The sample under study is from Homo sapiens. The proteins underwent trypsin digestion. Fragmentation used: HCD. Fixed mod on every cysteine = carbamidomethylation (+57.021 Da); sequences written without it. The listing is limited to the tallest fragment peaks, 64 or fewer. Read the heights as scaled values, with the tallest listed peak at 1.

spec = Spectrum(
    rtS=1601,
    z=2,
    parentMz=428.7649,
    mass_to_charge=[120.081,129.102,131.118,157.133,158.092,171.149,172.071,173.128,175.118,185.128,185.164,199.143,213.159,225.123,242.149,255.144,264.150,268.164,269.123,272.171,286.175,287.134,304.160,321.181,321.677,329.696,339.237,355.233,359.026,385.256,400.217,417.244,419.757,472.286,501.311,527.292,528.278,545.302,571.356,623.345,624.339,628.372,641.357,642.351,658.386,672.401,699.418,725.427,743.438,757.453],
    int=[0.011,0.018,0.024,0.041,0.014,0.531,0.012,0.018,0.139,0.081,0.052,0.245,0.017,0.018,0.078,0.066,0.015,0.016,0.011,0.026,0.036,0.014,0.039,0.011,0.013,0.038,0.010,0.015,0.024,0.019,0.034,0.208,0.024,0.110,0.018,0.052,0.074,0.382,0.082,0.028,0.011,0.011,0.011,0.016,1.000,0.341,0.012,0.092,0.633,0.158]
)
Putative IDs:
#1 VVIQLER	secure
Calculated monoisotopic mass: 855.5178 Da
Matched intensity: 64%
Backbone bonds with an ion: 6 of 6
Observed mass: 855.515 Da
Order taken from the database: none
Fragment annotation: 658.386 = y5, 171.149 = a2, 545.302 = y4, 199.143 = b2, 417.244 = y3, 757.453 = y6, 175.118 = y1, 242.149 = int(IQ), 528.278 = y4-NH3, 527.292 = y4-H2O, 185.164 = int(VI-CO), 304.160 = y2, 329.696 = y5(2+), 400.217 = y3-NH3, 419.757 = precursor-H2O(2+), 213.159 = int(VI), 264.150 = y4-H2O(2+), 355.233 = int(IQL), 287.134 = y2-NH3, 158.092 = y1-NH3, 641.357 = y5-NH3, 321.181 = y5-NH3(2+)